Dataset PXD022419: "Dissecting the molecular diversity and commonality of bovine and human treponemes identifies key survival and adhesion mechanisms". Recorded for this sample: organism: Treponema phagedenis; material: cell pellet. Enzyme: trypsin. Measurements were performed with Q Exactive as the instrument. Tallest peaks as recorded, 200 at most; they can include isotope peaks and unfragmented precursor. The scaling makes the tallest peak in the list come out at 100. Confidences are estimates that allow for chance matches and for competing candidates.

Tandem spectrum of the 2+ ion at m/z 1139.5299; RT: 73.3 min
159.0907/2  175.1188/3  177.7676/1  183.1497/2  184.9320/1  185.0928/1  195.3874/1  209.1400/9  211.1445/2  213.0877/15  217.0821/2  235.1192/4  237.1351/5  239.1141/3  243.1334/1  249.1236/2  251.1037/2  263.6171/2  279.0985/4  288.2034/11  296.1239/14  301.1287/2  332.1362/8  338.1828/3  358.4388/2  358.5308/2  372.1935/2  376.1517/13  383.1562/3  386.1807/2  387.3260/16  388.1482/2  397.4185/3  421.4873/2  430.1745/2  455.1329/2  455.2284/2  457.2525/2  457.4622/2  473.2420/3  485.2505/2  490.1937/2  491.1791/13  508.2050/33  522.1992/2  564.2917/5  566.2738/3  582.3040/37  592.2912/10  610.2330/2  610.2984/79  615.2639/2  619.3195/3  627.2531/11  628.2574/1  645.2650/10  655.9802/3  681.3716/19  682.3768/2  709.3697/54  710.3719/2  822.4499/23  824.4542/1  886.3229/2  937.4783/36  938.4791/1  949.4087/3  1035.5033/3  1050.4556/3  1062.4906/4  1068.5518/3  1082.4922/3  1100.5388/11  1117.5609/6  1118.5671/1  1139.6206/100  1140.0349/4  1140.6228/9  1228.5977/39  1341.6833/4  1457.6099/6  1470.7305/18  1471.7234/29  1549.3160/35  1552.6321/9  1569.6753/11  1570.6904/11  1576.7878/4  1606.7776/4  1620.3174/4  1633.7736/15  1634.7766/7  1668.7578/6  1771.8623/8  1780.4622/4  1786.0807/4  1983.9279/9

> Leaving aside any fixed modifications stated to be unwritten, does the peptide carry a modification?
Reportable modification: yes; cyclisation to pyroglutamate on the N-terminus.

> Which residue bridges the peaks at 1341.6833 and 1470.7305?
The interval measures 129.0472 and matches glutamate (E), residue mass 129.0426.

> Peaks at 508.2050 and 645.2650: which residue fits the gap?
The gap amounts to 137.0600; the matching residue is histidine (H) at residue mass 137.0589.

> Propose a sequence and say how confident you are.
- [Gln->pyro-Glu]-QIFTHVIDYQLEYHPDYN | 0.99

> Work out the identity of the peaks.
185.09 int(PD-CO) | 209.14 int(HV-CO) | 213.09 int(PD) | 235.12 int(HP) | 237.14 int(HV) | 239.11 int(TH) | 243.13 int(LE) | 249.12 int(FT) | 279.10 y2-NH3 | 296.12 y2 | 301.13 int(YH) | 338.18 int(THV) | 372.19 b3 | 376.15 int(PDY) | 386.18 int(FTH) | 430.17 int(EYH) | 455.23 b4-H2O | 473.24 b4 | 485.25 int(FTHV) | 490.19 y4-H2O | 491.18 y4-NH3 | 508.21 y4 | 582.30 a5 | 592.29 b5-H2O | 610.30 b5 | 627.25 y5-H2O | 628.26 y5-H2O M+1 | 645.27 y5 | 681.37 a6 | 682.38 a6 M+1 | 709.37 b6 | 710.37 b6 M+1 | 822.45 b7 | 937.48 b8 | 938.48 b8 M+1 | 1050.46 y8 | 1100.54 b9 | 1228.60 b10 | 1341.68 b11 | 1470.73 b12 | 1471.72 b12 M+1 | 1569.68 y12 | 1570.69 y12 M+1 | 1633.77 b13 | 1634.78 b13 M+1 | 1668.76 y13

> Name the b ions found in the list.
b3, b4, b5, b6, b7, b8, b9, b10, b11, b12 and b13.

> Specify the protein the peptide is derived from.
DNA-directed RNA polymerase subunit omega (rpoZ, A0A0B7GZ33, Treponema phagedenis), residues 51 to 68; number of other genes with the same peptide: 1.